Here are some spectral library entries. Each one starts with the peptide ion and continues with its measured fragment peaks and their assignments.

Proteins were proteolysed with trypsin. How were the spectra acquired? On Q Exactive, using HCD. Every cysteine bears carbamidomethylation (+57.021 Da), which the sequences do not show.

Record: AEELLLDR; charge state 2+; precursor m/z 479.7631
peak 69.933 2
peak 70.066 13
peak 72.081 14
peak 74.061 3
peak 84.045 8 = imm E-H2O
peak 84.081 6
peak 84.271 4
peak 86.097 80 = imm L/I
peak 96.775 12
peak 102.055 37 = imm E
peak 120.081 13
peak 129.102 3
peak 130.065 2
peak 136.075 3
peak 143.117 7
peak 147.113 2
peak 148.060 2
peak 155.081 23
peak 157.133 6
peak 158.092 2 = y1-NH3
peak 166.087 2
peak 169.133 2
peak 173.091 98 = a2
peak 173.126 2
peak 175.118 36 = y1
peak 185.126 2
peak 187.107 3
peak 197.128 5
peak 199.179 12 = int. LL-CO
peak 201.086 100 = b2
peak 201.123 3
peak 203.138 8
peak 213.159 6
peak 215.138 12 = int. EL-CO
peak 216.097 2
peak 225.123 2 = int. EL-H2O
peak 227.174 7 = int. LL
peak 232.140 2
peak 243.132 7 = int. EL
peak 249.122 9
peak 258.659 3 = y4++
peak 259.092 5 = int. EE
peak 273.117 5 = y2-NH3
peak 277.116 14
peak 290.144 27 = y2
peak 314.169 3
peak 330.128 39 = b3
peak 338.206 5
peak 354.163 2
peak 386.200 2 = y3-NH3
peak 403.228 55 = y3
peak 443.211 7 = b4
peak 516.311 67 = y4
peak 558.302 3
peak 627.331 3
peak 629.394 55 = y5
peak 701.411 3
peak 719.364 6
peak 731.372 2
peak 740.425 16 = y6-H2O
peak 741.414 5 = y6-NH3
peak 758.436 85 = y6
peak 869.464 3 = y7-H2O
peak 887.478 2 = y7
Estimated confidence: 99%

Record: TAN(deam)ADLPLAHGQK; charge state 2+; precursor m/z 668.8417
peak 110.071 6 = imm H
peak 129.065 5
peak 129.102 10 = y1-H2O
peak 136.075 5
peak 141.065 5
peak 141.101 15
peak 145.096 31 = a2
peak 147.112 7 = y1
peak 155.081 5 = b2-H2O
peak 159.076 18 = int. AN(deam)-CO
peak 169.096 8
peak 173.091 22 = b2
peak 175.119 9
peak 186.086 12 = int. GQ
peak 187.071 5 = int. AN(deam)
peak 243.108 5
peak 244.164 6
peak 272.171 6
peak 302.097 24 = int. N(deam)AD
peak 332.191 8 = y3
peak 354.138 8
peak 357.140 6
peak 375.218 5
peak 375.717 10 = y7++
peak 379.203 4
peak 387.186 5
peak 409.180 18
peak 414.144 5
peak 415.185 6
peak 426.206 8
peak 432.259 5 = y8++
peak 456.173 5 = b5-H2O
peak 457.185 5
peak 469.248 9 = y4
peak 485.182 7
peak 525.290 8 = y10++
peak 540.293 7 = y5
peak 568.231 7
peak 569.244 10
peak 582.801 31 = y11++
peak 586.240 5
peak 587.251 8
peak 618.318 9 = y12++
peak 632.819 16
peak 653.374 5 = y6
peak 659.331 11
peak 659.837 13 = precursor-H2O++
peak 749.426 34
peak 750.424 100 = y7
peak 794.891 22
peak 833.410 46
peak 834.413 71
peak 863.507 14 = y8
peak 902.432 5
peak 907.484 5
peak 908.491 7
peak 965.453 5
peak 978.532 24 = y9
peak 1022.479 9
peak 1079.577 7
peak 1080.562 6
peak 1164.595 20 = y11
peak 1166.580 5
peak 1167.575 12
Estimated confidence: 99%